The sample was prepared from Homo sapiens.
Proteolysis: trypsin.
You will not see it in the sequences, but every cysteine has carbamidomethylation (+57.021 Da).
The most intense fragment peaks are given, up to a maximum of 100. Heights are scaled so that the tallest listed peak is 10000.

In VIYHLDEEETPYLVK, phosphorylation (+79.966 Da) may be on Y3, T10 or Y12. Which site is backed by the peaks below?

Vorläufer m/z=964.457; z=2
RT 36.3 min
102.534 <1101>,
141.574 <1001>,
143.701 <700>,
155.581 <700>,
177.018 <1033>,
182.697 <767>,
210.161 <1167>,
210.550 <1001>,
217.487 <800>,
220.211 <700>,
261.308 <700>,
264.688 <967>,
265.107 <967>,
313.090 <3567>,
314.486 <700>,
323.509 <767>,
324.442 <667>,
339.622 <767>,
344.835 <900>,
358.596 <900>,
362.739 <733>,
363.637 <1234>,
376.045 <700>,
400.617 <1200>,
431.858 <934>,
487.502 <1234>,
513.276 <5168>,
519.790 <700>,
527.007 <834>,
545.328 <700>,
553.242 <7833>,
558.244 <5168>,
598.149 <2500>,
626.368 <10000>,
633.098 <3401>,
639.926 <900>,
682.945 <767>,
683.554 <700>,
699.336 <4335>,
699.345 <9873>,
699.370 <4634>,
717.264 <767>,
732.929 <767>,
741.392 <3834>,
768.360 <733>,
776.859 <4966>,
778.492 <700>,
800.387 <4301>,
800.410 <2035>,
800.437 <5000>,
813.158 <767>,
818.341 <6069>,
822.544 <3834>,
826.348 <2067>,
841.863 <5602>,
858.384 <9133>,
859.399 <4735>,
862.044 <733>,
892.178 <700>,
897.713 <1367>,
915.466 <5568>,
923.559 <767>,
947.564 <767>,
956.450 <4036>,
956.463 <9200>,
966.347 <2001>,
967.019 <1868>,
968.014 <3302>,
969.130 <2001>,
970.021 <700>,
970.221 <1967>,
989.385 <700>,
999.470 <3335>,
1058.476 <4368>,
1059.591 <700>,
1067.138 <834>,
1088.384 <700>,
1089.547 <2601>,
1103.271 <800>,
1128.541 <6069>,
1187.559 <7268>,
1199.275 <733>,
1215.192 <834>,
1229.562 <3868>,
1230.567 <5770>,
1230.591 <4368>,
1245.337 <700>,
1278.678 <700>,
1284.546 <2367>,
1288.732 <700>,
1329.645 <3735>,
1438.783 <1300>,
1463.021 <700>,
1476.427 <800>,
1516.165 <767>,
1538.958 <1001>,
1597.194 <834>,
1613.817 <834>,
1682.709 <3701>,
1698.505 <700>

With the modification on Y12 there is a fit to y5 at 699.345 and b10 at 1229.562; with it on T10 there is not. Y12 accounts for b5 at 626.368, y5 at 699.345 and b9 at 1128.541, which Y3 cannot do. The answer is Y12, corresponding to VIYHLDEEETPY(ph)LVK.

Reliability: 99%
Fragment ions: 513.276 b4; 553.242 int PY(ph)LV; 626.368 b5; 699.345 y5; 741.392 b6; 776.859 y12 2+; 800.387 y6; 841.863 b13 2+; 858.384 y13 2+; 915.466 p-H3PO4 2+; 999.470 b8; 1058.476 y8; 1128.541 b9; 1229.562 b10; 1230.567 b10 isotope; 1284.546 y10-H2O; 1682.709 b13